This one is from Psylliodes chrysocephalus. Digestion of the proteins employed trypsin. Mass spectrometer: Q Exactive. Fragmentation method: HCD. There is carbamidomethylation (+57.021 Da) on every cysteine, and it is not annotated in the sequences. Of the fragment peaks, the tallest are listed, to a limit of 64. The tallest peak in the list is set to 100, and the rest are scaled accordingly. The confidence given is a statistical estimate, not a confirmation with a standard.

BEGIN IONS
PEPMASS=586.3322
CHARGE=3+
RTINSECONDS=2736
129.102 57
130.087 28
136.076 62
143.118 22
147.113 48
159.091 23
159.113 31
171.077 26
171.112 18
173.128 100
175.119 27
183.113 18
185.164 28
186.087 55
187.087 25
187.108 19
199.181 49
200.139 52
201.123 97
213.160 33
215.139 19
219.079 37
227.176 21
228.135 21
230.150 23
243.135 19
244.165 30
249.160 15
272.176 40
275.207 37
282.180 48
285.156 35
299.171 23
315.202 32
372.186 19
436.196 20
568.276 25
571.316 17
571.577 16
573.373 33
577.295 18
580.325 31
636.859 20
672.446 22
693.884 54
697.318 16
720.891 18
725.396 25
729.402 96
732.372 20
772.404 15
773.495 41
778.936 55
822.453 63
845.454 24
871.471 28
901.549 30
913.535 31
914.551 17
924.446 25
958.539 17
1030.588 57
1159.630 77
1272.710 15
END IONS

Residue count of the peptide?
16 residues.

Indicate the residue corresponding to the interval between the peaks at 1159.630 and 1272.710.
The difference is 113.080, which corresponds to leucine or isoleucine (L/I), residue mass 113.084.

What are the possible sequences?
  LSVANIEEQTVNAIKK: 0.99

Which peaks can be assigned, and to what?
129.102,y1-H2O
130.087,y1-NH3
143.118,VA-CO internal
147.113,y1
159.113,SV-CO internal
171.112,VA internal
173.128,a2
183.113,b2-H2O
186.087,AN internal
187.108,SV internal
200.139,NI-CO internal
201.123,b2
215.139,IE-CO internal
228.135,NI internal
243.135,IE internal
275.207,y2
282.180,b3-H2O
285.156,VAN internal
299.171,ANI internal
372.186,SVAN internal
571.316,y10-H2O++
573.373,y5
580.325,y10++
636.859,y11++
672.446,y6
693.884,y12++
720.891,y13-NH3++
729.402,y13++
773.495,y7
778.936,y14++
822.453,y15++
901.549,y8
1030.588,y9
1159.630,y10
1272.710,y11

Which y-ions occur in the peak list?
y1, y2, y5, y6, y7, y8, y9, y10, y11, y12, y13, y14 and y15.

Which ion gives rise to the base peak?
At m/z 173.128: a2, corresponding to the first 2 residues (LS), charge 1+, minus CO.

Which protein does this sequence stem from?
Uncharacterized protein (PSYICH_LOCUS10994, A0A9P0D3R4), residues 500 to 515.